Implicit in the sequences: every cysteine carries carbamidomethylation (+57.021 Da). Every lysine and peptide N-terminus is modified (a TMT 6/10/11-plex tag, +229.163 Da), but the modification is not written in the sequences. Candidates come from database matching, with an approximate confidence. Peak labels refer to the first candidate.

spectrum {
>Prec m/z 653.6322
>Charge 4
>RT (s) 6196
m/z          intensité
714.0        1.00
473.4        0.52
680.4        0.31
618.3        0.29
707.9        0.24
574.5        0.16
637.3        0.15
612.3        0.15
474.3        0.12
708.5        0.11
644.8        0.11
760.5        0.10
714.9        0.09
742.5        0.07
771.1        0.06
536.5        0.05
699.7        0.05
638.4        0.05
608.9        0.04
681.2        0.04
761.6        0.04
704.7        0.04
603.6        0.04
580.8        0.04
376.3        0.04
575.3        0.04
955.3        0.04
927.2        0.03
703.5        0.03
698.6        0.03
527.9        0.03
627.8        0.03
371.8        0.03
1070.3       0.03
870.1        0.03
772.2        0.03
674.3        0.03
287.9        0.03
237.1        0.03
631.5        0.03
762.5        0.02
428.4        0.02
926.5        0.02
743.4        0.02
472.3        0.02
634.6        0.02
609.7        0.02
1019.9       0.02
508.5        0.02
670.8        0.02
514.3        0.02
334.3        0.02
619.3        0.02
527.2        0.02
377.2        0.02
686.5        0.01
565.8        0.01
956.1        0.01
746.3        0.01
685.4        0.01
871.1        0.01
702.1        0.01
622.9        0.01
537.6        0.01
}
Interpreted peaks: y1 +K at 376.3 | y2 +P at 473.4 | y3 +T at 574.5 | y4 +E at 703.5 | y5 +G at 760.5 | b10(2+) at 771.1 | b12(2+) +PT at 870.1 | b13(2+) +L at 926.5 | b13(3+) at 618.3 | b14(2+) +G at 955.3 | b14(3+) at 637.3 | b15(2+) +E at 1019.9 | b15(3+) at 680.4 | b16(2+) +T at 1070.3 | b16(3+) at 714.0 | y5-H2O at 742.5 | b13-H2O(3+) at 612.3 | y2 iso1 at 474.3 | y3 iso1 at 575.3 | y5 iso1 at 761.6
Candidate peptides:
#1 KIPVFHN[Deamidated]GSTPTLGETPK	75%

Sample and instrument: organism=Homo sapiens. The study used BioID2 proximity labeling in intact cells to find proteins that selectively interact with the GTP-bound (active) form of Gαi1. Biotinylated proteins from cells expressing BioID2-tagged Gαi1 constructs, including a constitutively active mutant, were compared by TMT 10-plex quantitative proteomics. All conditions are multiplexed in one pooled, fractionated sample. Reduction with DTT, chloroacetamide alkylation, trypsin digestion, C18 desalting, TMT10plex labeling, pooled, high-pH reversed-phase fractionation into 8 fractions; nano-LC C18 50 cm, Orbitrap Fusion, multinotch SPS-MS3 quantitation. Protease: trypsin. The peptide ions were fragmented by CID; the mass spectrometer was Orbitrap Fusion. Fragment m/z values are accurate only to about 0.5.